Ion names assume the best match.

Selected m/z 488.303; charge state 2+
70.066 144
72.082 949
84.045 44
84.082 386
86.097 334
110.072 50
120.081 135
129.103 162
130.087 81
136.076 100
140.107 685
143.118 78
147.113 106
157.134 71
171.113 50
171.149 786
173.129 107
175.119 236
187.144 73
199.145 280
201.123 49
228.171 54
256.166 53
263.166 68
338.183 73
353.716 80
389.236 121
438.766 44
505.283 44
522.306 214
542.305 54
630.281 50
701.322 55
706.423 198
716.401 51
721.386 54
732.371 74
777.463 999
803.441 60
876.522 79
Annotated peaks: 777.463 y(5), 72.082 imm V, 171.149 a(2), 199.145 b(2), 175.119 y(1), 522.306 y(3), 706.423 y(4), 389.236 y(5)^2, 136.076 imm Y, 353.716 y(4)^2, 876.522 y(6), 143.118 int(VA-CO), 338.183 y(2), 228.171 int(AK[Propionyl]-CO), 256.166 int(AK[Propionyl]), 171.113 int(VA), 438.766 y(6)^2, 505.283 y(3)-NH3
Proposed peptide: VVAK[Propionyl]K[Propionyl]YR (probable)
Modified residues: propionylation on K4 and propionylation on K5
Formula: C46H78N12O11
Theoretical neutral mass: 974.5913 Da
Bonds covered: 6 of 6
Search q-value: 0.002
Order not shown by the fragments: none

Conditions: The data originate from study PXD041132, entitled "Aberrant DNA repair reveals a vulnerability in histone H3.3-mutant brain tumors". The material is from Homo sapiens. The sample: strain: U2OS; material: cells (histone gel bands from total extract). The enzyme used for digestion was trypsin. Peptides were fragmented with HCD and the spectra were recorded on Q Exactive HF.